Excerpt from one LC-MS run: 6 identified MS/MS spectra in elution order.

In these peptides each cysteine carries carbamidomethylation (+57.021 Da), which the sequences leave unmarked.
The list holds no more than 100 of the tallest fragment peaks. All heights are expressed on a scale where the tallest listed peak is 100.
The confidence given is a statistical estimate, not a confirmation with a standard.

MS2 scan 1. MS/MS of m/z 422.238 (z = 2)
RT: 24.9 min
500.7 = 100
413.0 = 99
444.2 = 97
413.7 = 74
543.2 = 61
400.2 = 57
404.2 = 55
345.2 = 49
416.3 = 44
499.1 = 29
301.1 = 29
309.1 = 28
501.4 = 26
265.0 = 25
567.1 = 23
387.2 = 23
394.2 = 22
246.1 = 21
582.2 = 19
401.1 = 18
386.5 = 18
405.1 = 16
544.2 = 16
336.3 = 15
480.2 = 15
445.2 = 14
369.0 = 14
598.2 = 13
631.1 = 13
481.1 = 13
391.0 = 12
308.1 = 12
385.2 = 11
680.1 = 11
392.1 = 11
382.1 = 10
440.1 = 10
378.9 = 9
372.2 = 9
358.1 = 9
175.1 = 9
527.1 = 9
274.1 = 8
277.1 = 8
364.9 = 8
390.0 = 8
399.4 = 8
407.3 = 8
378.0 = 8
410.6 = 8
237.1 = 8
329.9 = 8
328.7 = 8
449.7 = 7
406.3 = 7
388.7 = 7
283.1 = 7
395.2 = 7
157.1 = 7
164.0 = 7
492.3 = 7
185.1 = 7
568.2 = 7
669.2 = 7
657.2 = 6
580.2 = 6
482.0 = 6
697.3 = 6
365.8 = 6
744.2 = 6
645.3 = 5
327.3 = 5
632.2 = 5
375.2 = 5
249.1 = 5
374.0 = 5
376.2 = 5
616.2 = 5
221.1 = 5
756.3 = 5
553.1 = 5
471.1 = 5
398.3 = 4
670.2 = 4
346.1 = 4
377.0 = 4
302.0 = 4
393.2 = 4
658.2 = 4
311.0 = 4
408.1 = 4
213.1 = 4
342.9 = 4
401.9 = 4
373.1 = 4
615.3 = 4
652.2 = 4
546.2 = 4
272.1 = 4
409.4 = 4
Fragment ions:
m/z 413.0: precursor-H2O++
m/z 444.2: y4
m/z 543.2: y5
m/z 400.2: b4
m/z 345.2: y3
m/z 499.1: b5
m/z 301.1: b3
m/z 246.1: y2
m/z 401.1: b4 iso1
m/z 544.2: y5 iso1
m/z 336.3: y6++
m/z 445.2: y4 iso1
m/z 598.2: b6
m/z 382.1: b4-H2O
m/z 175.1: y1
m/z 364.9: y7++
m/z 283.1: b3-H2O
m/z 157.1: y1-H2O
m/z 580.2: b6-H2O
Best candidate: N[+0.9840]GQVVVAR
Confidence in the match: almost certain, 99%
Protein: LexA repressor (lexA, P0A7C4)
Organism: Escherichia coli
Stretches of unproven order: none

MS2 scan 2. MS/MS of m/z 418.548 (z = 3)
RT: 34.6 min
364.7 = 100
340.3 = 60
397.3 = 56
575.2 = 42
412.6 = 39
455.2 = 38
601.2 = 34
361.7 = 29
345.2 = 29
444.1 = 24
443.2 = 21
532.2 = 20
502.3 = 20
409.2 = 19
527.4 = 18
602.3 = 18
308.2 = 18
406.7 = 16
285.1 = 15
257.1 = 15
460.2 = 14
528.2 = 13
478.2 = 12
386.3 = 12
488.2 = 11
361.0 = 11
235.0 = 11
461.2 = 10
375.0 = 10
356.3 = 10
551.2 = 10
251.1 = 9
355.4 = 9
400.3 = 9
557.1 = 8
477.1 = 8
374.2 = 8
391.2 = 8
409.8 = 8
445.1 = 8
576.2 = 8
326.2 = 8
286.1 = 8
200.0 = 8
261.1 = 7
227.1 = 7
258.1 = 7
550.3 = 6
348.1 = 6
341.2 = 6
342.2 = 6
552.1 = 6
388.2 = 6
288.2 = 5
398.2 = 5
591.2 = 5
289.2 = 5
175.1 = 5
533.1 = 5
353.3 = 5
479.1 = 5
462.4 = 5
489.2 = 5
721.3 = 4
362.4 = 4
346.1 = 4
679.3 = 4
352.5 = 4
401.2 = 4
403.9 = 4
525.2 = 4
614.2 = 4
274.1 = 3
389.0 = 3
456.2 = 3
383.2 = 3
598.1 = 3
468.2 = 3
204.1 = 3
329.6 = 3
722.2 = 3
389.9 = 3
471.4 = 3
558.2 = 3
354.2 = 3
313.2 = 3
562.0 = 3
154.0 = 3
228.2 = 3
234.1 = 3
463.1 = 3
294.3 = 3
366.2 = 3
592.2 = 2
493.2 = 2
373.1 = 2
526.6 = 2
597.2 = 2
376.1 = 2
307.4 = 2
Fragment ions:
m/z 340.3: b6++
m/z 397.3: y7++
m/z 575.2: y5
m/z 412.6: precursor-H2O+++
m/z 455.2: b8++
m/z 361.7: y6++
m/z 345.2: y3
m/z 443.2: b4-H2O or y4-NH3
m/z 532.2: b5
m/z 502.3: y9++
m/z 460.2: y4
m/z 251.1: b2
m/z 576.2: y5 iso1
m/z 348.1: b3
m/z 175.1: y1
m/z 533.1: b5 iso1
m/z 679.3: b6
Best candidate: IHPIAM[+15.9949]DDGLR
Confidence in the match: almost certain, 99%
Protein: Elongation factor Tu (tufA, P0A6N3)
Organism: Escherichia coli
Termini: one end was not made by the enzyme
Stretches of unproven order: I1-H2, G9-L10

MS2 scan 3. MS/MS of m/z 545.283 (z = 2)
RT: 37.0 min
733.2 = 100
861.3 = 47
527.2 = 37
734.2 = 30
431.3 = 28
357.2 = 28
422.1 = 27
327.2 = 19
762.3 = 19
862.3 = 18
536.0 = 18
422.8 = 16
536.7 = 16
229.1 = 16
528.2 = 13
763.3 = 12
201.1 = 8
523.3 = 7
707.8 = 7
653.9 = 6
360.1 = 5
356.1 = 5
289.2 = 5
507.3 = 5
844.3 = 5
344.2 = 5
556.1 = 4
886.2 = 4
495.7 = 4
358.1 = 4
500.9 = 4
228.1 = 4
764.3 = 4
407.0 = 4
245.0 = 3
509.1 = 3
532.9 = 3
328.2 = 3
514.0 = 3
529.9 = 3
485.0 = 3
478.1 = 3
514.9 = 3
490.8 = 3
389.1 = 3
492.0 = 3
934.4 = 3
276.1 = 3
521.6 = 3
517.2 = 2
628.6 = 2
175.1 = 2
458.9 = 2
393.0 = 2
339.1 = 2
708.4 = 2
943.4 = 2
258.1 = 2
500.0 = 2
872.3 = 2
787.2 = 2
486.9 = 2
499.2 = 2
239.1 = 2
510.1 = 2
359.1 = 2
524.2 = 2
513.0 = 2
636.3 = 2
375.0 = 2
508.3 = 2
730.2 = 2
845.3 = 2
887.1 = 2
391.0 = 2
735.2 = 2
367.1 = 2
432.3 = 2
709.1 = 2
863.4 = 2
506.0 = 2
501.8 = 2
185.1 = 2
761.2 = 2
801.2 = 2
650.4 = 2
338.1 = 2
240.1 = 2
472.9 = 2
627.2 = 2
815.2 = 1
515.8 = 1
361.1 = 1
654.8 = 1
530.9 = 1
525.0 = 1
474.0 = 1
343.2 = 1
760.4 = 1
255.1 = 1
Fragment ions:
m/z 733.2: y7
m/z 861.3: y8
m/z 734.2: y7 iso1
m/z 431.3: y8++
m/z 357.2: b3
m/z 422.1: y8-H2O++
m/z 862.3: y8 iso1
m/z 536.0: precursor-H2O++
m/z 229.1: b2
m/z 360.1: y4
m/z 289.2: y3
m/z 507.3: y5
m/z 358.1: b3 iso1
m/z 339.1: b3-H2O
m/z 943.4: b9
m/z 872.3: b8
m/z 508.3: y5 iso1
m/z 361.1: y4 iso1
Best candidate: VQ[+0.9840]QPEFAAAK
Confidence in the match: highly likely, 90%
Also possible: VQQ[+0.9840]PEFAAAK [less likely, 5%]
Positional isomers that this scan does not fully resolve.
Protein: Isocitrate lyase (aceA, P0A9G6)
Organism: Escherichia coli
Stretches of unproven order: V1-Q2, P4-E5

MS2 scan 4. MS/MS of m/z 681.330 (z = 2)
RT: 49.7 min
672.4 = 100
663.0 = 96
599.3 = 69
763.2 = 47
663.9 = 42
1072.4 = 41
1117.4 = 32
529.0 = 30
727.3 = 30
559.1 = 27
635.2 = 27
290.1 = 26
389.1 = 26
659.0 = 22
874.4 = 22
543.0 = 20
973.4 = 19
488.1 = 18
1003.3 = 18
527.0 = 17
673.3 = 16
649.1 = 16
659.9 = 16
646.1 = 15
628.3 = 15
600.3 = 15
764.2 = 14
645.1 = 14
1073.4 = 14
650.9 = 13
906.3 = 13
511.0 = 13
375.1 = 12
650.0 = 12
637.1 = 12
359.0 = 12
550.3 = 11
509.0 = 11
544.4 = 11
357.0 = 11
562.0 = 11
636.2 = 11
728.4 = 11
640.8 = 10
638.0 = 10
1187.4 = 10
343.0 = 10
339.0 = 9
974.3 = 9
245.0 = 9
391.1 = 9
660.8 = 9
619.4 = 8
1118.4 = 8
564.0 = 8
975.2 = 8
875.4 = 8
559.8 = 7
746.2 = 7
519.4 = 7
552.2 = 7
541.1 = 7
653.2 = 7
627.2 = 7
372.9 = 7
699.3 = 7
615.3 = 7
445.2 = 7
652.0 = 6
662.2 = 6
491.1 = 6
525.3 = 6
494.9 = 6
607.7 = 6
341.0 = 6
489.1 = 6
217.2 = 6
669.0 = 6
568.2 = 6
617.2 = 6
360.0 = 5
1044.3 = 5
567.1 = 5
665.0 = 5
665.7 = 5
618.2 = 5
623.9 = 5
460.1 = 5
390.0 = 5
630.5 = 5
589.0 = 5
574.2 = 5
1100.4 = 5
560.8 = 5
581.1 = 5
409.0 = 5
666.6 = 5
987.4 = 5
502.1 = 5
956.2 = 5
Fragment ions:
m/z 672.4: precursor-H2O++
m/z 599.3: y5
m/z 763.2: b6
m/z 1072.4: b9
m/z 1117.4: y9
m/z 727.3: y6
m/z 635.2: b5
m/z 290.1: y2
m/z 389.1: y3
m/z 874.4: y7
m/z 973.4: b8
m/z 488.1: b4
m/z 1003.3: y8
m/z 600.3: y5 iso1
m/z 764.2: b6 iso1
m/z 1073.4: b9 iso1
m/z 359.0: b3
m/z 636.2: b5 iso1
m/z 728.4: y6 iso1
m/z 1187.4: b10
m/z 974.3: b8 iso1
m/z 245.0: b2
m/z 1118.4: y9 iso1
m/z 875.4: y7 iso1
m/z 746.2: b6-NH3
m/z 341.0: b3-H2O
m/z 489.1: b4 iso1
m/z 217.2: a2
m/z 617.2: b5-H2O
m/z 460.1: a4
m/z 390.0: y3 iso1
m/z 1100.4: y9-NH3
Best candidate: [+26.0157]-AFNEM[+15.9949]QPIVDR
Confidence in the match: highly likely, 85%
Protein: Small ribosomal subunit protein bS20 (rpsT, P0A7U9)
Organism: Escherichia coli
Stretches of unproven order: A1-F2, P7-I8

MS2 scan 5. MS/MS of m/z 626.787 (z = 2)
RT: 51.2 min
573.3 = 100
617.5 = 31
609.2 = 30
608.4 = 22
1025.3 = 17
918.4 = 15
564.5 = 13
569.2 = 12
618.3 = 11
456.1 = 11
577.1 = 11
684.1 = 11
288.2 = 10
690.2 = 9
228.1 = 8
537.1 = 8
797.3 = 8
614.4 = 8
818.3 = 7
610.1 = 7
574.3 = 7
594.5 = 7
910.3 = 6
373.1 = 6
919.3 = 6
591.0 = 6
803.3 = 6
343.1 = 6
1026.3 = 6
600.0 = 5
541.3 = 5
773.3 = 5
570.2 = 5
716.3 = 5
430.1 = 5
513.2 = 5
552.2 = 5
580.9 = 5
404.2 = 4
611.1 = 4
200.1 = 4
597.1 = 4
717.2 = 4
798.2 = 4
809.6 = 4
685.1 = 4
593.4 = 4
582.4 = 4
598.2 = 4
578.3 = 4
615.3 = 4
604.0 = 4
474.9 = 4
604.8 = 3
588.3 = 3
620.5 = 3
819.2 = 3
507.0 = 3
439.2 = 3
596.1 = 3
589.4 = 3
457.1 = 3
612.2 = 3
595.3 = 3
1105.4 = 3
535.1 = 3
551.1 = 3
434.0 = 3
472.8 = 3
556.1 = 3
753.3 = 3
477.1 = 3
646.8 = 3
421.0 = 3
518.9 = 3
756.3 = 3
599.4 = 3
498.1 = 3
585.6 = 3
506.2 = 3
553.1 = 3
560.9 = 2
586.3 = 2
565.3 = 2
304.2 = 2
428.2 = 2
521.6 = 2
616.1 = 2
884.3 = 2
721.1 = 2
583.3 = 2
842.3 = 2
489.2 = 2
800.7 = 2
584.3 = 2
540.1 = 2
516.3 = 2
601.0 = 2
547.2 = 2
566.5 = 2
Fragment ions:
m/z 617.5: precursor-H2O++
m/z 1025.3: y8
m/z 569.2: b5
m/z 456.1: b4
m/z 684.1: y5
m/z 228.1: b2
m/z 797.3: y6
m/z 910.3: y7
m/z 343.1: b3
m/z 1026.3: y8 iso1
m/z 570.2: b5 iso1
m/z 552.2: b5-NH3
m/z 200.1: a2
m/z 798.2: y6 iso1
m/z 685.1: y5 iso1
m/z 439.2: b4-NH3
m/z 457.1: b4 iso1
m/z 304.2: y2
m/z 428.2: a4
Best candidate: NLDLIM[+31.9898]GCER
Confidence in the match: highly likely, 85%
Protein: Septum site-determining protein MinD (minD, P0AEZ5)
Organism: Escherichia coli
Stretches of unproven order: N1-L2, M6-C8, E9-R10

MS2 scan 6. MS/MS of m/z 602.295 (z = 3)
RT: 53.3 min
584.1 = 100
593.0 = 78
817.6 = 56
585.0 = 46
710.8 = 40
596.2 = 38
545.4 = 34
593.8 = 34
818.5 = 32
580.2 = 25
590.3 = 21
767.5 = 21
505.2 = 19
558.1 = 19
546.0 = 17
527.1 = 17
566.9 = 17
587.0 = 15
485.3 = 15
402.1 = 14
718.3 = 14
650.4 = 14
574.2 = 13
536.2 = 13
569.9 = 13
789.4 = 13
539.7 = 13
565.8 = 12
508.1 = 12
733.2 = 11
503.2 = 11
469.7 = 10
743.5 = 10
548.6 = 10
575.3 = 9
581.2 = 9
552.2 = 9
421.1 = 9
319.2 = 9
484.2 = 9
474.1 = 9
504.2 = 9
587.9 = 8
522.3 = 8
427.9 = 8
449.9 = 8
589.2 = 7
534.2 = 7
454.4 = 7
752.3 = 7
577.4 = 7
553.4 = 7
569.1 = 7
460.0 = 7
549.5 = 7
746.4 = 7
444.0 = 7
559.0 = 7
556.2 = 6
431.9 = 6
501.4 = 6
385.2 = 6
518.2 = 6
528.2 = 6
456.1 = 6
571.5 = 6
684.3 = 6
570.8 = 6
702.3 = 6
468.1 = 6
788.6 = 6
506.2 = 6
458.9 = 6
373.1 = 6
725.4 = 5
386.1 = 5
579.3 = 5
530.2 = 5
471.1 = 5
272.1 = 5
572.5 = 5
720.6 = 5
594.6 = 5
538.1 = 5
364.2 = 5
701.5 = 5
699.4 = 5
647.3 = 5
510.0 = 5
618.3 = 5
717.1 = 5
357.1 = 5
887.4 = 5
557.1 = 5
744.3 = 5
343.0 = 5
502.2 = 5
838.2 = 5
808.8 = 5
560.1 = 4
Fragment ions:
m/z 596.2: precursor-H2O+++
m/z 593.8: b10++
m/z 505.2: y4
m/z 650.4: b11++
m/z 536.2: b9++
m/z 733.2: y6
m/z 743.5: b12++
m/z 319.2: y3
m/z 506.2: y4 iso1
m/z 618.3: y5
Best candidate: VKVEHADEYDLWGSR at M+1
Confidence in the match: almost certain, 99%
Protein: Ribosomal protein uS12 methylthiotransferase RimO (rimO, P0AEI5)
Organism: Escherichia coli
Stretches of unproven order: V1-Y9, G13-R15

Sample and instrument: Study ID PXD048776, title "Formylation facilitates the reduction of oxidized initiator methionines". The sample comes from Escherichia coli. The sample: method: C18 nanoLC, Orbitrap Fusion Lumos, positive mode, DDA CID. Digestion enzyme: trypsin. Fragmentation: CID. Fragment m/z values are accurate only to about 0.5.